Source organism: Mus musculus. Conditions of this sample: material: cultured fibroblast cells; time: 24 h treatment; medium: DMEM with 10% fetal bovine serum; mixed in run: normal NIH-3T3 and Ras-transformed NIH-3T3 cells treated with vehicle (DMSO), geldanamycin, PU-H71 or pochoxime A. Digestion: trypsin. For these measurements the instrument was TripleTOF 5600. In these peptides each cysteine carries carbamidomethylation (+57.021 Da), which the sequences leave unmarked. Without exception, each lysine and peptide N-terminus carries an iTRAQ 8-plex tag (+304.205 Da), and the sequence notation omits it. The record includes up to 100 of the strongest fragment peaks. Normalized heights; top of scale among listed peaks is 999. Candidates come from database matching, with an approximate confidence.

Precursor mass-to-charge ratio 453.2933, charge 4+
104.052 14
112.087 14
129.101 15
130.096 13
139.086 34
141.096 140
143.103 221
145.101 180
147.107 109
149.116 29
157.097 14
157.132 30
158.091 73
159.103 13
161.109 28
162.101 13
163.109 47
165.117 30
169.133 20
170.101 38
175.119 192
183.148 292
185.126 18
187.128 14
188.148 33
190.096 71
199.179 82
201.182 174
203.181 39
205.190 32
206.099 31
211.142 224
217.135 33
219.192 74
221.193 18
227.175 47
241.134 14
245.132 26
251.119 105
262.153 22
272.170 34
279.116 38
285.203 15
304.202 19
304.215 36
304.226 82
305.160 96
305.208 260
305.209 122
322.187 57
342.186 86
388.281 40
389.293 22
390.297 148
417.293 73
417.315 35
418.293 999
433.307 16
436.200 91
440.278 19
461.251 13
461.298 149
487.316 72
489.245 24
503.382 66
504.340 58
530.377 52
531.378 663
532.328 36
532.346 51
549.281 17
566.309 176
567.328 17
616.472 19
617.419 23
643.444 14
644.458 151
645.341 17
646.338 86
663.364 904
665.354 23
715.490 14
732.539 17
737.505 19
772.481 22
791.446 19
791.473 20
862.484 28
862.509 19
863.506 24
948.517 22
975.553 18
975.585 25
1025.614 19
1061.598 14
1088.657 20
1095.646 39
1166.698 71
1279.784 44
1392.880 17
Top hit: ILIAKPIMFR
Assignment confidence: confident
Close rivals: none in contention
Mods: only the fixed ones
Molecular formula: C72[13C]14H148N20[15N]2O17S
Error: -4.6 ppm
Share of listed intensity explained: 63%
Backbone bonds with an ion: 8 of 9
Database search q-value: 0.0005
Peak labels:
175.12: y_1
322.19: y_2
566.31: y_4
663.36: y_5
1095.65: y_6
1166.70: y_7
1279.78: y_8
1392.88: y_9
418.29: b_1
531.38: b_2
644.46: b_3
715.49: b_4
158.09: y_1-NH3
305.16: y_2-NH3
436.20: y_3-NH3
549.28: y_4-NH3
646.34: y_5-NH3
390.30: a_1
503.38: a_2
616.47: a_3
157.13: internal-IA-CO
183.15: internal-PI-CO
185.13: internal-IA
199.18: internal-LI-CO
211.14: internal-PI
217.14: internal-IM-CO
227.18: internal-LI
245.13: internal-IM
251.12: internal-MF-CO
279.12: internal-MF
504.34: internal-AK
643.44: internal-KPI
104.05: immonium M
112.09: immonium R-NH3
305.21: tag ion